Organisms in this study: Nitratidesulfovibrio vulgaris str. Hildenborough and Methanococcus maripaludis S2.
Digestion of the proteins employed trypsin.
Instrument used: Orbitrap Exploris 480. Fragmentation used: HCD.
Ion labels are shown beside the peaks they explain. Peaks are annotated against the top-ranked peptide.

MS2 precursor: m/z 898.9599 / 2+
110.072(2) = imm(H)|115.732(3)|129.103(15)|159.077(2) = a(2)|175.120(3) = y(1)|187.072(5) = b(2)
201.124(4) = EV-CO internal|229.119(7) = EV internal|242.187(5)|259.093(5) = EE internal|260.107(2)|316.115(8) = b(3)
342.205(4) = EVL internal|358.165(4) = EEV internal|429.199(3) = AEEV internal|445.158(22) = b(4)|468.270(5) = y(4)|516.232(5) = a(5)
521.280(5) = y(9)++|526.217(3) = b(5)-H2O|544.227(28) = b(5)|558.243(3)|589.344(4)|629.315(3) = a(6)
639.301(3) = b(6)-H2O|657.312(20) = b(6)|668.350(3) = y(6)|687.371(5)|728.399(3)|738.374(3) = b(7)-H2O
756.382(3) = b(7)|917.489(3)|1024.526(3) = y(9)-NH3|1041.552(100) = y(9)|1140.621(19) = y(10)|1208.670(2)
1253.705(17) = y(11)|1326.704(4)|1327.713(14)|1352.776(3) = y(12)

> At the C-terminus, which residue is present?
Arginine (R)

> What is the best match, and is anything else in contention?
DAEEVLVPYLAEHGVR - highly likely

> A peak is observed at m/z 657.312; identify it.
The signal at m/z 657.312 is annotated b(6): the first 6 residues (DAEEVL), charge 1+.